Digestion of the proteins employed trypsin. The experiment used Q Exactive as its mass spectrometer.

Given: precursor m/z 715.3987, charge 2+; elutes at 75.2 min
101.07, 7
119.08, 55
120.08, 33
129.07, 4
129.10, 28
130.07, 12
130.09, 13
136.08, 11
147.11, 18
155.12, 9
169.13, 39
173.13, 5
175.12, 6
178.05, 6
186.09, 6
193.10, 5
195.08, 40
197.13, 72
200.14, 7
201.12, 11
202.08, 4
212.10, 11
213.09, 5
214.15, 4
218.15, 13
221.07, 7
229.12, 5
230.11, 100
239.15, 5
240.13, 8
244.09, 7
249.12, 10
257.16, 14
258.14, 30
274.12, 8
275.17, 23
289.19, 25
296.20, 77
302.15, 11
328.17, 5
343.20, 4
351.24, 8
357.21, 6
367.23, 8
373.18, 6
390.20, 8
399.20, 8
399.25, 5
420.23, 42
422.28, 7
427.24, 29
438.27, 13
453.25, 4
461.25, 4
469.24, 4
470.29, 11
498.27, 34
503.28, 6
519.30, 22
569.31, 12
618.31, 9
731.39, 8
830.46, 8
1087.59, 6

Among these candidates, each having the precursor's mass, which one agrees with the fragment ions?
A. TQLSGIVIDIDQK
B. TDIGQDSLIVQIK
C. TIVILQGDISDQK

The answer is A.

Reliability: near certain
Peak labels: 230.11 b(2), 258.14 y(2)-NH3, 129.10 y(1)-H2O, 275.17 y(2), 147.11 y(1), 257.16 y(2)-H2O, 130.09 y(1)-NH3, 212.10 b(2)-H2O, 618.31 y(5), 731.39 y(6), 390.20 y(3), 830.46 y(7), 101.07 imm Q, 503.28 y(4), 357.21 internal SGIV, 1087.59 y(10), 213.09 b(2)-NH3, 469.24 b(5)-H2O, 343.20 b(3)